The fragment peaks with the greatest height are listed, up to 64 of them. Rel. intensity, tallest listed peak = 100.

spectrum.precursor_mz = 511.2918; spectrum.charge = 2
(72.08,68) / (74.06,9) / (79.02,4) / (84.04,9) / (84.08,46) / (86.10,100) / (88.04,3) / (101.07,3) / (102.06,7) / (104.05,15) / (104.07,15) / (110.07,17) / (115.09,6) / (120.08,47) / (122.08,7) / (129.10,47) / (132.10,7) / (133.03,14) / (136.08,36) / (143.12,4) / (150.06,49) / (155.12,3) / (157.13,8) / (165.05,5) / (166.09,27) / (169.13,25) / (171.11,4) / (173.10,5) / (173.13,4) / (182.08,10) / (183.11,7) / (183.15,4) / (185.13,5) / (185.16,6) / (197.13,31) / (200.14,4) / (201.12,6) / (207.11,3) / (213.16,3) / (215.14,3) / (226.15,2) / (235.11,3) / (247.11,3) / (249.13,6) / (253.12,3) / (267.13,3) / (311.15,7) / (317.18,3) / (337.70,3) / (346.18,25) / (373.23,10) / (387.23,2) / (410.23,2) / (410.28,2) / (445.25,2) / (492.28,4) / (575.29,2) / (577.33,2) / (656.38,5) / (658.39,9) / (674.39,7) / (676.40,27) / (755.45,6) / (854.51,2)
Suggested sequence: LAKYTVPVM (0.95)
Molecular formula: C48H80N10O12S | Theoretical neutral mass: 1020.5678 Da | Intensity explained: 61% | Bonds covered: 5 of 8 | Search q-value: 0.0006 | Protein: Mediator of RNA polymerase II transcription subunit 12 (MED12, Q93074) | Protein positions: 146-154 | Organism: Homo sapiens | Stretches of unproven order: L1-A2, K3-T5
Peaks accounted for: 150.06 (y1), 249.13 (y2), 346.18 (y3), 445.25 (y4), 185.13 (b2), 577.33 (b5), 676.40 (b6), 387.23 (b7²⁺), 410.23 (y7-H2O²⁺), 658.39 (b6-H2O), 755.45 (b7-H2O), 854.51 (b8-H2O), 157.13 (a2), 169.13 (internal VP-CO), 173.13 (internal TV-CO), 183.11 (internal TV-H2O), 197.13 (internal VP), 200.14 (internal AK), 201.12 (internal TV), 492.28 (internal KYTV), 72.08 (imm. V), 74.06 (imm. T), 84.08 (imm. K-NH3), 86.10 (imm. L/I), 104.05 (imm. M), 136.08 (imm. Y)

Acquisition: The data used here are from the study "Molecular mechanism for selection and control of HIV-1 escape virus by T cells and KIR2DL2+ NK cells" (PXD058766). The study covers Homo sapiens and Human immunodeficiency virus 1. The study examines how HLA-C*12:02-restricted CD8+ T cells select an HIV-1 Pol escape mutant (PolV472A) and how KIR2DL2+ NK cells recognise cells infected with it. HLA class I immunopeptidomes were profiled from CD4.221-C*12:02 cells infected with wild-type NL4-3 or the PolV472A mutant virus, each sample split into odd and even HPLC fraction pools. Sample conditions: strain: CD4.221-C*12:02; material: B lymphoblastoid cells; treatment: HIV-1 NL4-3 PolV472A infection; genotype: virus Pol V472A mutant; time: 3 days post infection; extract: HLA class I peptides (W6/32 immunoprecipitation); fraction: odd fraction pool. The peptides were analyzed without enzymatic digestion. MS/MS acquired on Q Exactive HF.